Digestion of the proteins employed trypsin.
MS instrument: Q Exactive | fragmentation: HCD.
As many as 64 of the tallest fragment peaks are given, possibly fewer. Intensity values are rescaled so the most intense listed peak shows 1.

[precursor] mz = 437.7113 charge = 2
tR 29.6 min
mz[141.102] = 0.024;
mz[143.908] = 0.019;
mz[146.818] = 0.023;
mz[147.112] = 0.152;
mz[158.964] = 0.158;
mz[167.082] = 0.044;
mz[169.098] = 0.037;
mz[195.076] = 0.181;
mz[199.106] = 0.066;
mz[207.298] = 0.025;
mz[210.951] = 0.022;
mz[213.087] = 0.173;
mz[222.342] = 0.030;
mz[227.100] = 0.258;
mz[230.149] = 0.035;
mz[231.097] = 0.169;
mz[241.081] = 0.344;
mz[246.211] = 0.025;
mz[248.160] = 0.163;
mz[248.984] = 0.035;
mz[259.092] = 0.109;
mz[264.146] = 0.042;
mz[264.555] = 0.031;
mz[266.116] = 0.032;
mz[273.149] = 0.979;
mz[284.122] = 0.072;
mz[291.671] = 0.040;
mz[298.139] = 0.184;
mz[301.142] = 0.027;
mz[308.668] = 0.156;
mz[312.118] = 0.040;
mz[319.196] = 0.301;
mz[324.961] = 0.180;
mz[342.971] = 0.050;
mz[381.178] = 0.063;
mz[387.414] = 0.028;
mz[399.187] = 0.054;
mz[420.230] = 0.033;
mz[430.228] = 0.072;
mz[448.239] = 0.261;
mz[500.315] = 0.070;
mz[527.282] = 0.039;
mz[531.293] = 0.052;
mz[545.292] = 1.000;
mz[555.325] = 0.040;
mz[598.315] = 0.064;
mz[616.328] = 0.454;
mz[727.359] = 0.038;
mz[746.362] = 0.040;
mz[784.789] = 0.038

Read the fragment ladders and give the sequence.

The neutral mass of the precursor (m/z 437.7113, 2+) is 873.408 Da.

y ladder as read from the C-terminus, with water plus a proton (19.018) as the base:
y1 147.112: +128.094 = K
y2 248.160: +101.048 = T
y3 319.196: +71.036 = A
y4 448.239: +129.043 = E
y5 545.292: +97.053 = P
y6 616.328: +71.036 = A
Interval from the last y ion to the full peptide (MH+): 258.09 = perhaps E + E

From these steps alone: <258.09>APEATK.

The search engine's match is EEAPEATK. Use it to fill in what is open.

The gap of 258.09 is EE, calculated 258.085.
Peptide mass: 873.408 Da (calculated).

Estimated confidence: 0.99
What each peak is: 141.102 (internal-AP-CO), 147.112 (y1), 169.098 (internal-AP), 199.106 (internal-PE-CO), 227.100 (internal-PE), 230.149 (y2-H2O), 231.097 (a2), 241.081 (b2-H2O), 248.160 (y2), 259.092 (b2), 264.146 (y5-H2O^2+), 273.149 (y5^2+), 298.139 (internal-EAP), 308.668 (y6^2+), 312.118 (b3-H2O), 319.196 (y3), 399.187 (internal-PEAT), 430.228 (y4-H2O), 448.239 (y4), 527.282 (y5-H2O), 545.292 (y5), 598.315 (y6-H2O), 616.328 (y6), 727.359 (y7-H2O)